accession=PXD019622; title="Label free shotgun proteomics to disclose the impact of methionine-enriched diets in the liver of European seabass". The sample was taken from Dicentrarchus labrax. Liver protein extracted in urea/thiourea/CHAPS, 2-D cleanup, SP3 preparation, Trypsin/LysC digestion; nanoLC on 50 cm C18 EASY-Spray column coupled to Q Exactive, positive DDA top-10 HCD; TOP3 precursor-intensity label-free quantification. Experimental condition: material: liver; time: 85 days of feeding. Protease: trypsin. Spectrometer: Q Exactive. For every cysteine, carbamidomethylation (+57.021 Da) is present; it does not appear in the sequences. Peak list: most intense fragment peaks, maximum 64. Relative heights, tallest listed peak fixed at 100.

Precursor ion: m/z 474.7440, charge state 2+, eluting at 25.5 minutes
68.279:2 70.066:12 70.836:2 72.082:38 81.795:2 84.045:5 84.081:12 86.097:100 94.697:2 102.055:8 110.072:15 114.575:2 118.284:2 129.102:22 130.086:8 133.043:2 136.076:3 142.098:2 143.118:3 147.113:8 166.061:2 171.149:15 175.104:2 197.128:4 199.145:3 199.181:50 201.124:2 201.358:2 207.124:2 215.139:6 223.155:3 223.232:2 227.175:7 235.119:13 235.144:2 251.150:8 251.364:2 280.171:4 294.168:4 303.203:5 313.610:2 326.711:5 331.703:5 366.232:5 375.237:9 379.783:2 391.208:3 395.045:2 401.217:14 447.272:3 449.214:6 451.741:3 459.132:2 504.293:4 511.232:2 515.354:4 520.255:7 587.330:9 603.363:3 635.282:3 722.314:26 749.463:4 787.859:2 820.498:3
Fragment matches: 147.11 is y1+, 303.20 is y3+, 520.26 is y5+, 635.28 is y6+, 722.31 is y7+, 227.18 is b2+, 129.10 is y1-H2O+, 130.09 is y1-NH3+, 199.18 is a2+, 201.12 is int IS, 72.08 is imm(V), 84.08 is imm(K-NH3), 86.10 is imm(L/I), 133.04 is imm(C(cam))
Assignment: LISDGCGVK
P(correct): 0.99
Mods: only the fixed ones; Elemental formula: C39H69N11O14S; Theoretical neutral mass: 947.4746 Da; Share of listed intensity explained: 56%; Protein match: 60S ribosomal protein L10 (rpl10, A0A8C4I092); Organism: Dicentrarchus labrax